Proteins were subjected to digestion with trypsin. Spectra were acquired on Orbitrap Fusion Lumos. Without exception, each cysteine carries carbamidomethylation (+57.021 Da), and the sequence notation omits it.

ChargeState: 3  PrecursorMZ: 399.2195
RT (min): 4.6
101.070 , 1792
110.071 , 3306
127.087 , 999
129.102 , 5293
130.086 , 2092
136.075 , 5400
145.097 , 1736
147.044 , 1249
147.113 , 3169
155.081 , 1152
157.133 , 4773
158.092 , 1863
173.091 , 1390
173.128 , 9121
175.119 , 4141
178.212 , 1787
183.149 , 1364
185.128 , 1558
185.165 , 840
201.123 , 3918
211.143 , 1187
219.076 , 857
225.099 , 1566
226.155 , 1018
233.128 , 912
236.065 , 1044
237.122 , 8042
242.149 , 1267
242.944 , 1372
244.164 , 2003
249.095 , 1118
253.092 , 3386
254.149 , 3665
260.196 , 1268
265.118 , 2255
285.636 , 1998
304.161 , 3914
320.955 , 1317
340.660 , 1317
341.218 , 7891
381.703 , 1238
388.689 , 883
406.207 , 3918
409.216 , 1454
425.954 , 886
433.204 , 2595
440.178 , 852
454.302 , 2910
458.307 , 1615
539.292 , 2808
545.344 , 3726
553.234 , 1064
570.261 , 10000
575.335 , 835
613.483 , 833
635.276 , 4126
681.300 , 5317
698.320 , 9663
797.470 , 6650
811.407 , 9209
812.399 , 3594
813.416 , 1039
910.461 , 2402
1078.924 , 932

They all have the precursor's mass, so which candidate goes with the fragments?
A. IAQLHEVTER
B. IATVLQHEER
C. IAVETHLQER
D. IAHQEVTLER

The peptide is IATVLQHEER (B). Ion types: b and y; matched: 3 for A, 9 for B, 3 for C and 3 for D.

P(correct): 0.99
Assignments:
* 175.12 = y1
* 304.16 = y2
* 433.20 = y3
* 570.26 = y4
* 285.64 = y4++
* 698.32 = y5
* 811.41 = y6
* 406.21 = y6++
* 185.13 = b2
* 158.09 = y1-NH3
* 553.23 = y4-NH3
* 681.30 = y5-NH3
* 340.66 = y5-H2O++
* 157.13 = a2
* 341.22 = int. VLQ
* 101.07 = immonium Q
* 110.07 = immonium H